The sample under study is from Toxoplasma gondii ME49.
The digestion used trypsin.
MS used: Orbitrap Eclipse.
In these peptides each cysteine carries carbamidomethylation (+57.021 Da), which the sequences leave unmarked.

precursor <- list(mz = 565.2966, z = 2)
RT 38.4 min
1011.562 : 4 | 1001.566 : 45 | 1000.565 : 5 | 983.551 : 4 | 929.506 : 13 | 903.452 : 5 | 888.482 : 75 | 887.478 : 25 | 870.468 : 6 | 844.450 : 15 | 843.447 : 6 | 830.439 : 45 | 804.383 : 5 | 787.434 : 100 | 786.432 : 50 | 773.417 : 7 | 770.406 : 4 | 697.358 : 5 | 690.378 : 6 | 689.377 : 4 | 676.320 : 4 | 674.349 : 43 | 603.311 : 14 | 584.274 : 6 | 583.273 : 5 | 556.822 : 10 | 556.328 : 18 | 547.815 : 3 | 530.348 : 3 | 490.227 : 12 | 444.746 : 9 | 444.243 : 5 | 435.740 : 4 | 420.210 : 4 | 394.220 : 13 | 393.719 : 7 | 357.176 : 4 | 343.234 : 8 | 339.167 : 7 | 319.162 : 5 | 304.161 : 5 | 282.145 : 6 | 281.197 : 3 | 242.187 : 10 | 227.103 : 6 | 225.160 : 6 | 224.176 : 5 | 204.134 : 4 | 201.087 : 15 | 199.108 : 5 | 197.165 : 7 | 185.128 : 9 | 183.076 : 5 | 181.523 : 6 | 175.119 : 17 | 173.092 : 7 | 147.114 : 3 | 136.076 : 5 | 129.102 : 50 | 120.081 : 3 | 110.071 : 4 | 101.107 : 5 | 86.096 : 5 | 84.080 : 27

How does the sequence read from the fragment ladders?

With m/z 565.2966 and charge 2+, the precursor has a neutral mass of 1128.579 Da.

The y ladder begins at 19.018 (water plus a proton) and is read from the C-terminus:
y1 175.119: +156.101 = R
y2 304.161: +129.042 = E
y ion 490.227: +186.066 = tentatively W, or A + D, or E + G, order unknown
y ion 603.311: +113.084 = L/I
y ion 674.349: +71.038 = A
y ion 773.417: +99.068 = V
y ion 830.439: +57.022 = G
y ion 929.506: +99.067 = V
MH+ minus the last y ion: 200.08 = tentatively A + E, order unknown

The b ladder begins at 1.007 (a proton) and is read from the N-terminus:
b2 201.087: +200.080 = tentatively A + E, order unknown
b ion 357.176: +156.089 = tentatively R, or G + V, order unknown

Combined: <200.080>VGVAL<186.066>ER. These steps give only the mass of each gap. L is written for L/I.

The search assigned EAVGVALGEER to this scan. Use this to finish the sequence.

EA weighs 200.080, for the gap of 200.080.
GE weighs 186.064, for the gap of 186.066.
Whole peptide: calculated 1128.578 Da, measured 1128.579.

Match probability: 99%
Peak assignments: y8 830.439 | y6 674.349 | y1 175.119 | b2 201.087 | y5 603.311 | y9 929.506 | y4 490.227 | y7 773.417 | a2 173.092 | b4-H2O 339.167 | b3-H2O 282.145 | imm. L/I 86.096 | b2-H2O 183.076 | y2 304.161 | b4 357.176
Probable co-eluting peptide: KLTPCQLLR (2+, m/z 564.83): b2 242.187 | b3 343.234 | y5 689.377 | y6 786.432 | y7 887.478 | y8 1000.565